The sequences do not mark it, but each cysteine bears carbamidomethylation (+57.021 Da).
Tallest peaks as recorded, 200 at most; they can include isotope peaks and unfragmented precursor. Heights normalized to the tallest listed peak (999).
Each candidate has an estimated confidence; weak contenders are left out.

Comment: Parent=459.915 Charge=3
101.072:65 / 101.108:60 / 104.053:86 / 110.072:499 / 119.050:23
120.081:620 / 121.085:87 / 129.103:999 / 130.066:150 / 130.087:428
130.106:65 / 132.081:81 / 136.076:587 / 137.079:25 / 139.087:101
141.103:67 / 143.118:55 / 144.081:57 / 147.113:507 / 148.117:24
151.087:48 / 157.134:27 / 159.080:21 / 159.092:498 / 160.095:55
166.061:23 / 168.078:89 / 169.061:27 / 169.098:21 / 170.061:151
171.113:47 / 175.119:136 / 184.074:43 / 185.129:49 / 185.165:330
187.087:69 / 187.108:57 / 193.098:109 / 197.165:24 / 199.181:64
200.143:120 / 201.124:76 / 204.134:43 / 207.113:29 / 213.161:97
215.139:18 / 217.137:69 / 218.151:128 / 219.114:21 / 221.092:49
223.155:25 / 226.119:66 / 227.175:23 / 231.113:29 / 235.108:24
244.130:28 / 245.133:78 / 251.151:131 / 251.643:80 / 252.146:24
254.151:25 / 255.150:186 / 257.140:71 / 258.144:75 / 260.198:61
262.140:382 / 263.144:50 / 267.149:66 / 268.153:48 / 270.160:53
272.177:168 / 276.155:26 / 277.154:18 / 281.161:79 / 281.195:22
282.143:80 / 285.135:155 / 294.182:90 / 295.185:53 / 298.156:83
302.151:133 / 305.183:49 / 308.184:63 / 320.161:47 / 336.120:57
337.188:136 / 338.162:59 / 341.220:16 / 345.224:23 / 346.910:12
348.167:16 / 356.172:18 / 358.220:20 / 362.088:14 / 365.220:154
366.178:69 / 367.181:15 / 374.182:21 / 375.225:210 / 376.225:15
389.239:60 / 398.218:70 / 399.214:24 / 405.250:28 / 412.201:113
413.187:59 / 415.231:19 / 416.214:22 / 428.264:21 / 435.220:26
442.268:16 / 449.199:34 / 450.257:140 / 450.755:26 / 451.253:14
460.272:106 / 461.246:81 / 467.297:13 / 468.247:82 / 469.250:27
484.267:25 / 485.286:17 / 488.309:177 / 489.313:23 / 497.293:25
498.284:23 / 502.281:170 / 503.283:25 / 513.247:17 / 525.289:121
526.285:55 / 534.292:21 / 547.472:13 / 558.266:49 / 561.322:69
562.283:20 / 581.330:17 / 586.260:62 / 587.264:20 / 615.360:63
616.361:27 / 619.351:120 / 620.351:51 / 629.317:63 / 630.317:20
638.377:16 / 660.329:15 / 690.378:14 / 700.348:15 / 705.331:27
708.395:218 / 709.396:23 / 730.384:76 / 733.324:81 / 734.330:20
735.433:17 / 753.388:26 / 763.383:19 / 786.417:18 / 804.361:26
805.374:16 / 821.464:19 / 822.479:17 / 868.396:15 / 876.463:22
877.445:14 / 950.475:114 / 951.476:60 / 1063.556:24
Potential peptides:
1. KWLGYDLHFAK (0.95)
Molecular formula: C68H96N16O15; Calculated mass: 1376.7241 Da; Share of listed intensity explained: 43%; Source protein: Dolichyl-phosphate-mannose--protein mannosyltransferase (NCU09332, Q7SD53); Location: 764-774; Organism: Neurospora crassa; Order taken from the database: K1-W2
Assigned peaks: y1-H2O+ = 129.103; immonium F = 120.081; immonium Y = 136.076; y1+ = 147.113; immonium H = 110.072; immonium W = 159.092; y1-NH3+ = 130.087; y4+ = 502.281; y3+ = 365.220; y2+ = 218.151; y8+ = 950.475; immonium F M+1 = 121.085; b2-NH3+ = 298.156; y4++ = 251.643; y6+ = 730.384; y2-NH3+ = 201.124; internal LHF = 398.218; internal DLH = 366.178; y1-H2O+ M+1 = 130.106; y5++ = 308.184; y5+ = 615.360; y8+ M+1 = 951.476; a1+ = 101.108; internal GYD = 336.120; immonium W M+1 = 160.095; y5+ M+1 = 616.361; y4-H2O+ = 484.267; y4+ M+1 = 503.283; immonium Y M+1 = 137.079; y1+ M+1 = 148.117; y4++ M+1 = 252.146; y9+ = 1063.556; b7+ = 876.463; b3+ = 428.264; b6+ = 763.383; internal HFA = 356.172; internal DLHF = 513.247; b4+ = 485.286; internal DLH M+1 = 367.181

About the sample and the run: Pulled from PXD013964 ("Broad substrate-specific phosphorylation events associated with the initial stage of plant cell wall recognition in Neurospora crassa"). Sample organism: Neurospora crassa. Sample conditions: strain: FGSC 2489; genotype: wild type; medium: Vogel's salts, pre-grown on 2% sucrose; treatment: D-xylose; dose: 2 mM; time: 2 minute. Digest: trypsin. Tandem mass spectra were obtained on Q Exactive.